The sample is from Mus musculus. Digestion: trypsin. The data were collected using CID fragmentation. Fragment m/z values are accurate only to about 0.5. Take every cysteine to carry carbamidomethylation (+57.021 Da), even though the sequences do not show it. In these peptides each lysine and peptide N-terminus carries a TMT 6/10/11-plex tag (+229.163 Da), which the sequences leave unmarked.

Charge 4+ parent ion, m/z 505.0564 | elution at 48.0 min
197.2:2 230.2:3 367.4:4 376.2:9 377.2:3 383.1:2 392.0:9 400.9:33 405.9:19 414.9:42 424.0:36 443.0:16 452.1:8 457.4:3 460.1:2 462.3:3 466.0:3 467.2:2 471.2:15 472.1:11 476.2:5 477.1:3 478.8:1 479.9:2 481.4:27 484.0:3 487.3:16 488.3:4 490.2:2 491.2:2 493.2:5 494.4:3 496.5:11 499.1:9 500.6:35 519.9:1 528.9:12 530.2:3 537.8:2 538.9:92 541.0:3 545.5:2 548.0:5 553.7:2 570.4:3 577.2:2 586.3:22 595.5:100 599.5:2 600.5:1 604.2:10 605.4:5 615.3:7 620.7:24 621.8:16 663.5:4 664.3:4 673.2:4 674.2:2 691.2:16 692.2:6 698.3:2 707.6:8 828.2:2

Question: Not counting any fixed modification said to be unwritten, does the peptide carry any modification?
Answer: Negative.

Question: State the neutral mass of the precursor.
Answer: Multiplying (m/z − 1.00728) by 4 gives a neutral mass of 2016.196 Da.

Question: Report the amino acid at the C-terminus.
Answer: K, that is, lysine.

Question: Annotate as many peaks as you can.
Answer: 376.2 = y(1); 405.9 = b(5)-H2O++; 414.9 = b(5)++; 424.0 = y(3)++; 443.0 = y(7)+++; 471.2 = b(6)++; 476.2 = b(2); 481.4 = y(4)++; 500.6 = prec-H2O++++; 528.9 = b(7)++; 538.9 = y(5)++; 595.5 = y(6)++; 604.2 = b(3); 673.2 = b(4)-H2O; 674.2 = b(4)-H2O 13C; 691.2 = b(4); 692.2 = b(4) 13C; 707.6 = y(8)++; 828.2 = b(5)

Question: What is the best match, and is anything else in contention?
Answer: FVQSHLDDLKK [0.99]

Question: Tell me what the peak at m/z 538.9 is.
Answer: m/z 538.9, ion y(5)++, the last 5 residues (DDLKK), charge 2+.

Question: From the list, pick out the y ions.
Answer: y1, y3, y4, y5, y6, y7 and y8.